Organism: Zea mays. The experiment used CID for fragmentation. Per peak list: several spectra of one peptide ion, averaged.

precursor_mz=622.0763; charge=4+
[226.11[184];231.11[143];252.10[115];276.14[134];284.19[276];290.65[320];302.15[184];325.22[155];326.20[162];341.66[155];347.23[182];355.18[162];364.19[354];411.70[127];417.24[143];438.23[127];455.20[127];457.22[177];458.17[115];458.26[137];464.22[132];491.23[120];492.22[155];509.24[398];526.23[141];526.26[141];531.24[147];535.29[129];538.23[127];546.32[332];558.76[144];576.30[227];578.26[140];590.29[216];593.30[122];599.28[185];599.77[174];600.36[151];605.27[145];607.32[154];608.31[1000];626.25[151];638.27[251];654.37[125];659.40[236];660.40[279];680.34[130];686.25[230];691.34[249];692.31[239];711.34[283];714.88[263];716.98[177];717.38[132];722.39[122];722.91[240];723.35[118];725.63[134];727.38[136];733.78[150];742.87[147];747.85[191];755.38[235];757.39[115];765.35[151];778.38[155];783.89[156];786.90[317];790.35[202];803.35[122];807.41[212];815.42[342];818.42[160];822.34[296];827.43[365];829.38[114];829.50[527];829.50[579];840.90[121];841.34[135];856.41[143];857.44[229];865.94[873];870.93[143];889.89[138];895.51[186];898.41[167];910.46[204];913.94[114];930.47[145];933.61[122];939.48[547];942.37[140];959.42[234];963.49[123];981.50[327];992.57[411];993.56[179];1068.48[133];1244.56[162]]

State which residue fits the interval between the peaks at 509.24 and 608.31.
A residue mass of 99.07, that of valine (V), matches the observed gap of 99.07.

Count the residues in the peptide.
Peptide length = 22 residues.

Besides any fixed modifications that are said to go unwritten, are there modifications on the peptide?
No modification to report.

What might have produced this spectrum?
KHENVFTGESNHLYGLLAQSLK
Reliability: 0.99
Close rivals: none close

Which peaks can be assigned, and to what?
284.19 (GLL internal) | 347.23 (y(3)) | 457.22 (b(8)(2+)) | 458.26 (y(4)-NH3) | 491.23 (b(4)-H2O) | 492.22 (b(4)-NH3) | 509.24 (b(4)) | 546.32 (y(5)) | 590.29 (b(5)-H2O) | 608.31 (b(5)) | 659.40 (y(6)) | 722.39 (y(13)(2+)) | 727.38 (a(6)) | 755.38 (b(6)) | 778.38 (y(14)-NH3(2+)) | 786.90 (y(14)(2+)) | 815.42 (y(15)(2+)) | 829.50 (y(8)) | 856.41 (b(7)) | 857.44 (y(16)-NH3(2+)) | 865.94 (y(16)(2+)) | 913.94 (b(16)(2+)) | 930.47 (y(17)-H2O(2+)) | 939.48 (y(17)(2+)) | 992.57 (y(9))

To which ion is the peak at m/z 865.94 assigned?
At m/z 865.94 the ion is y(16)(2+), which denotes the last 16 residues (TGESNHLYGLLAQSLK), charge 2+.

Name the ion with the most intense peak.
You are looking at b(5) at m/z 608.31, which corresponds to the first 5 residues (KHENV), charge 1+.

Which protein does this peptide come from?
Anthranilate O-methyltransferase 2 (AAMT2, B6SU46), residues 226 to 247.

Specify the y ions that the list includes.
y3, y5, y6, y8, y9, y13, y14, y15, y16 and y17.